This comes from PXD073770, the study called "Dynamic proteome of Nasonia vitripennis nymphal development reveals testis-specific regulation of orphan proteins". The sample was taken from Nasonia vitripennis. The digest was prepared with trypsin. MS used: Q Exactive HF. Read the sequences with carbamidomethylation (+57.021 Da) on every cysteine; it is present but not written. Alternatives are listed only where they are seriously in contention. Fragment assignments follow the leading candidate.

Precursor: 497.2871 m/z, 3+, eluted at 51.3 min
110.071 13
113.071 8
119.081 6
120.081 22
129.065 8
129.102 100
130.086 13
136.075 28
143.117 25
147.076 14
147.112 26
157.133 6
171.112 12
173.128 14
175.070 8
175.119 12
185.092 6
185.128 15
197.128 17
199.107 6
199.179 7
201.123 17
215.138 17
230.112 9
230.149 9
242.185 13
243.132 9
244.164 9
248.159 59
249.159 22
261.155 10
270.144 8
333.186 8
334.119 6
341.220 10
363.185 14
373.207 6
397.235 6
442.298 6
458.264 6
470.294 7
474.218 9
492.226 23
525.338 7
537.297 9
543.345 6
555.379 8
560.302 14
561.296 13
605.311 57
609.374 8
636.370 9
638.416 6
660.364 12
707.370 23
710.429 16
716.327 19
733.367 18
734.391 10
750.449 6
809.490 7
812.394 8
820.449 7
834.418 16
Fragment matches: 147.112 -> y1 +K, 248.159 -> y2 +T, 363.185 -> y3 +D, 492.226 -> y4 +E, 605.311 -> y5 +L, 733.367 -> y6 +Q, 834.418 -> y7 +T, 242.185 -> b2 +IK, 442.298 -> b4 +IS, 555.379 -> b5 +L, 129.102 -> y1-H2O, 130.086 -> y1-NH3, 230.149 -> y2-H2O, 474.218 -> y4-H2O, 638.416 -> b6-H2O
Leading candidate: IKISLTTQLEDTK (prob. 0.99)
Formula: C65H116N16O23
Theoretical neutral mass: 1488.8399 Da
Matched intensity: 41%
Backbone bonds with an ion: 10 of 12
Precursor neutral mass: 1488.839 Da